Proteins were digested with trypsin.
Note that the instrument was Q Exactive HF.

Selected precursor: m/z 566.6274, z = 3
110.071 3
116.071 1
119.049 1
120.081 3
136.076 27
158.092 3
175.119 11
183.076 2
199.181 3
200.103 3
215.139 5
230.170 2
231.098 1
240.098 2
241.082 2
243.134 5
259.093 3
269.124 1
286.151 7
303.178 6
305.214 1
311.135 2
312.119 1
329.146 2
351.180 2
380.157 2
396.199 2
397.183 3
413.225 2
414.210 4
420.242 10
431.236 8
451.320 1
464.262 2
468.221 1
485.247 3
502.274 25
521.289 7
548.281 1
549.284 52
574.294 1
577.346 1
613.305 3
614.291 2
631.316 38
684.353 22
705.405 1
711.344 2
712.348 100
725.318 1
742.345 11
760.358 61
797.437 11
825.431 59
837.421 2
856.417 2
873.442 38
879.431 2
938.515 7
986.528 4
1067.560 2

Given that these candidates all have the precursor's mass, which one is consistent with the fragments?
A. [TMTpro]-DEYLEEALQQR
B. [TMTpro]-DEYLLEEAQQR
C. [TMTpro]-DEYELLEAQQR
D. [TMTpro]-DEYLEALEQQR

Choice B, [TMTpro]-DEYLLEEAQQR.

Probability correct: 99%
Fragment ions: y1 (175.119), y2 (303.178), y3 (431.236), y4 (502.274), y5 (631.316), y6 (760.358), y7 (873.442), y8 (986.528), b1 (420.242), b2 (549.284), b3 (712.348), b4 (825.431), b5 (938.515), b6 (1067.560), y1-NH3 (158.092), y2-NH3 (286.151), y3-H2O (413.225), y3-NH3 (414.210), y4-NH3 (485.247), y5-H2O (613.305), y5-NH3 (614.291), y6-H2O (742.345), y7-NH3 (856.417), a2 (521.289), a3 (684.353), a4 (797.437), int(AQ) (200.103), int(LE-CO) (215.139), int(EE-CO) (231.098), int(EE-H2O) (241.082), int(LE) (243.134), int(EE) (259.093), int(EAQ-H2O) (311.135), int(EAQ) (329.146), immonium Y (136.076), whole tag (305.214)